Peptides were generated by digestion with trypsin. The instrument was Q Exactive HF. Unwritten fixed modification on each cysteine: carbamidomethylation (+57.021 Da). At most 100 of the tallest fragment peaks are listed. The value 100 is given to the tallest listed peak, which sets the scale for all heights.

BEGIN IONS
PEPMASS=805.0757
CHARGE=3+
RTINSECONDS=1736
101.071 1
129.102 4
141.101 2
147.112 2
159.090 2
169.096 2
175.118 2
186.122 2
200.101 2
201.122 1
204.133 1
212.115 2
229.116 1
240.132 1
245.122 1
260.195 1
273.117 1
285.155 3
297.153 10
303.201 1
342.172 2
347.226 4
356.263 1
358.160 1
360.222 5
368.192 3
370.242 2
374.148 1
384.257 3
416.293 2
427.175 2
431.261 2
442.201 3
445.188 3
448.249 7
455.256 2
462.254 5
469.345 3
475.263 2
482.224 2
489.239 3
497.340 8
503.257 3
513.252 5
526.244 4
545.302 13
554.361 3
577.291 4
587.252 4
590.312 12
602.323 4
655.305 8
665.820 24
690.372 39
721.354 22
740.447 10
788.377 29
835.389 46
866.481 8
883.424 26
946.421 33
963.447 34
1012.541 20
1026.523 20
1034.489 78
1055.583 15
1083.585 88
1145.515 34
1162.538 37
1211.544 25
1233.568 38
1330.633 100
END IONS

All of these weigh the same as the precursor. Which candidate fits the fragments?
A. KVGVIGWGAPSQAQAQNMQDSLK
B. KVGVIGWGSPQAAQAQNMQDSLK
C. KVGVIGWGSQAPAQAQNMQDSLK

C fits best.

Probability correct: 0.99
Assigned peaks: {"101.071": "Imm-Q", "129.102": "y1-H2O", "141.101": "internal-AP-CO", "147.112": "y1", "159.090": "Imm-W", "169.096": "internal-AP", "200.101": "internal-QA", "201.122": "internal-SL", "240.132": "internal-APA", "260.195": "y2", "273.117": "internal-GSQ", "297.153": "internal-QAP", "347.226": "y3", "356.263": "a4", "368.192": "internal-QAPA", "374.148": "internal-QNM", "384.257": "b4", "442.201": "internal-QAQN", "462.254": "y4", "469.345": "a5", "482.224": "y8++", "497.340": "b5", "554.361": "b6", "590.312": "y5", "665.820": "y12++", "690.372": "b14++", "721.354": "y6", "740.447": "b7", "835.389": "y7", "866.481": "b9-H2O", "946.421": "y8-NH3", "963.447": "y8", "1012.541": "b10", "1034.489": "y9", "1083.585": "b11", "1145.515": "y10-NH3", "1162.538": "y10", "1233.568": "y11", "1330.633": "y12"}